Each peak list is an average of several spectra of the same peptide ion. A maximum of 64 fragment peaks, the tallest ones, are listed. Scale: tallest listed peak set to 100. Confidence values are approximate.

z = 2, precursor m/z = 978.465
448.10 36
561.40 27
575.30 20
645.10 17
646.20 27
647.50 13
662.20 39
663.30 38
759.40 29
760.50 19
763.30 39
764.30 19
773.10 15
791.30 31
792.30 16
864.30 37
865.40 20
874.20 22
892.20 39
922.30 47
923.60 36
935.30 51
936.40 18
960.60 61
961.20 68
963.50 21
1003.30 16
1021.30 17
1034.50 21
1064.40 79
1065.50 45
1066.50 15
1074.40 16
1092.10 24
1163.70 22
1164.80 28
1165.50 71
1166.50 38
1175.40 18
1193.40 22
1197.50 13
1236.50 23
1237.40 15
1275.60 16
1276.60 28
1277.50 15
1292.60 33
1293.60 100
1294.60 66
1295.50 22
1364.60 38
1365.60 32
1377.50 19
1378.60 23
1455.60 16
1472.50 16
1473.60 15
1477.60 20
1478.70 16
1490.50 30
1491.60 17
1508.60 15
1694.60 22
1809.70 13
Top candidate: DESFLAGATEATTTLWDK
How sure: very strong
Modifications: none | Theoretical neutral mass: 1954.9160 Da | Intensity explained: 64% | Taxon: Escherichia coli | Order taken from the database: D1-F4
Ion assignments: 448.10 (y3); 561.40 (y4); 645.10 (b6-18); 647.50 (y12^2); 662.20 (y5); 763.30 (y6); 764.30 (y6 13C); 773.10 (b8-18); 791.30 (b8); 792.30 (b8 13C); 864.30 (y7); 865.40 (y7 13C); 874.20 (b9-18); 892.20 (b9); 935.30 (y8); 936.40 (y8 13C); 1003.30 (b10-18); 1021.30 (b10); 1064.40 (y9); 1065.50 (y9 13C); 1074.40 (b11-18); 1165.50 (y10); 1166.50 (y10 13C); 1175.40 (b12-18); 1193.40 (b12); 1236.50 (y11); 1237.40 (y11 13C); 1275.60 (y12-18); 1276.60 (b13-18 or y12-17); 1293.60 (y12); 1294.60 (y12 13C); 1364.60 (y13); 1365.60 (y13 13C); 1377.50 (b14-18); 1477.60 (y14); 1478.70 (y14 13C); 1508.60 (b15); 1694.60 (b16); 1809.70 (b17)

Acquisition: Taxonomy: Escherichia coli. Fragmentation = CID. Expect fragment mass errors of up to 0.5 m/z.